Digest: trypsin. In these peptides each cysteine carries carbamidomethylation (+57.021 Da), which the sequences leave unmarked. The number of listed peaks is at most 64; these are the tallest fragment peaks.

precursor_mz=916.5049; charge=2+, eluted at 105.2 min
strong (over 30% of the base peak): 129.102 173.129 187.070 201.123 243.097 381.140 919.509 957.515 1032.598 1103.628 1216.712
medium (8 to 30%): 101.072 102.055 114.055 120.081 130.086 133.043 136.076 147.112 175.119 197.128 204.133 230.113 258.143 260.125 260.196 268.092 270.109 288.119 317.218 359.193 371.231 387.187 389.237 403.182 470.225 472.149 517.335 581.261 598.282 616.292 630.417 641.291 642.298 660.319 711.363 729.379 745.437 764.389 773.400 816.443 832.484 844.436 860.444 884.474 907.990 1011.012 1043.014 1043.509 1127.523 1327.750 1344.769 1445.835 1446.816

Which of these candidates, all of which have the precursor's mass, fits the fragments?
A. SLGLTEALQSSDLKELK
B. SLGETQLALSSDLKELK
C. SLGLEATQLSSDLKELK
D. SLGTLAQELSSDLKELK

Answer: B
b and y ion matches: 12 for A, 19 for B, 13 for C and 13 for D.

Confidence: very strong, 99%
Identified fragments: 1103.628: y10; 919.509: y8; 1032.598: y9; 1216.712: y11; 173.129: a2; 129.102: y1-H2O; 201.123: b2; 187.070: int(GE); 258.143: b3; 1445.835: y13; 387.187: b4; 630.417: y5; 147.112: y1; 230.113: int(TQ); 832.484: y7; 517.335: y4; 288.119: int(GET); 260.196: y2; 102.055: Imm-E; 270.109: int(GET-H2O); 1344.769: y12; 598.282: b6-H2O; 729.379: b7; 389.237: y3; 130.086: y1-NH3; 616.292: b6; 470.225: b5-H2O; 359.193: a4; 371.231: y3-H2O; 101.072: Imm-Q; 745.437: y6; 816.443: y15++; 403.182: int(LSSD); 907.990: prec-NH3++; 711.363: b7-H2O; 1327.750: y12-NH3